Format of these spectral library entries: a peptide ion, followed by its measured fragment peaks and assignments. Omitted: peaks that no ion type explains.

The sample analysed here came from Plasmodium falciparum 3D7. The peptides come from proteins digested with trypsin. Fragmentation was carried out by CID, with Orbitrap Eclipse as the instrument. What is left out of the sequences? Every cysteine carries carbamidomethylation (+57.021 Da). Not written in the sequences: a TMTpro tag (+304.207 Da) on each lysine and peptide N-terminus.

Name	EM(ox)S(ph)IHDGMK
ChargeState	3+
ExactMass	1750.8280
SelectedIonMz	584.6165
m/z	intensità	assegnazione
434.2575	7	b1
437.2351	9	y5-H2O^2+
446.2381	28	y5^2+
450.7327	20	b5-H3PO4^2+
451.3239	100	y1
499.7215	6	b5^2+
502.7804	12	y6^2+
508.2459	24	b6-H3PO4^2+
536.7568	11	b7-H3PO4^2+
537.2585	14	b7-H3PO4^2+ iso1
557.2341	8	b6^2+
557.7358	8	b6^2+ iso1
563.2868	30	b2-H2O
582.3617	6	y2
602.2767	6	b8-H3PO4^2+
602.7780	8	b8-H3PO4^2+ iso1
639.3829	37	y3
650.3152	10	b3-H3PO4
754.4097	39	y4
763.3981	23	b4-H3PO4
Match probability: 0.99

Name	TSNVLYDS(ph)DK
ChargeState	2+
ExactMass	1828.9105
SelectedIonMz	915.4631
m/z	intensità	assegnazione
305.2139	8	tag ion
406.2621	18	b1
451.3200	100	y1
493.2940	7	b2
566.3470	27	y2
607.3373	30	b3
635.3685	47	y3-H3PO4
678.4102	18	a4
706.4055	74	b4
733.3460	31	y3
750.3955	57	y4-H3PO4
819.4897	82	b5
848.3712	8	y4
913.4587	35	y5-H3PO4
982.5530	55	b6
1011.4357	19	y5
1026.5425	59	y6-H3PO4
1097.5796	83	b7
1124.5188	22	y6
1125.6121	12	y7-H3PO4
1166.6013	34	b8-H3PO4
1239.6530	7	y8-H3PO4
1281.6272	69	b9-H3PO4
1326.6837	23	y9-H3PO4
1379.6051	30	b9
1424.6625	9	y9
Match probability: 0.99

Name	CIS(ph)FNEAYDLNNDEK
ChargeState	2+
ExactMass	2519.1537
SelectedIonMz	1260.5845
m/z	intensità	assegnazione
451.3210	29	y1
465.2459	21	b1
562.3528	15	y2-H2O
578.3303	16	b2
580.3636	62	y2
647.3516	20	b3-H3PO4
695.3917	17	y3
794.4215	20	b4-H3PO4
809.4336	23	y4
908.4637	19	b5-H3PO4
923.4772	35	y5
1019.5404	14	y6-NH3
1036.5615	100	y6
1108.5427	34	b7-H3PO4
1109.5463	34	b7-H3PO4 iso1
1135.4833	12	b6
1151.5885	44	y7
1152.5920	45	y7 iso1
1271.6078	21	b8-H3PO4
1272.6084	27	b8-H3PO4 iso1
1314.6511	25	y8
1315.6539	36	y8 iso1
1385.6874	31	y9
1484.6115	23	b9
1485.6140	40	b9 iso1
1499.7166	15	b10-H3PO4
1514.7325	9	y10
1628.7717	13	y11
1775.8391	9	y12
1842.8307	15	b13-H3PO4
Match probability: 0.99

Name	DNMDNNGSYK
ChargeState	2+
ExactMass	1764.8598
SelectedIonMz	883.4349
m/z	intensità	assegnazione
305.2159	8	tag ion
420.2425	35	b1
451.3209	39	y1
534.2863	12	b2
614.3821	22	y2
665.3263	8	b3
758.4372	29	y4
780.3528	100	b4
872.4851	16	y5
874.4324	39	precursor-H2O^2+
874.9259	87	precursor-NH3^2+
969.4973	8	y6-NH3
986.5237	82	y6
1008.4371	26	b6
1065.4653	10	b7
1101.5552	11	y7
1135.4709	8	b8-NH3
1152.4956	19	b8
1297.5526	14	b9-H2O
1315.5583	23	b9
1329.6063	15	y9-NH3
1346.6348	64	y9
Match probability: 0.99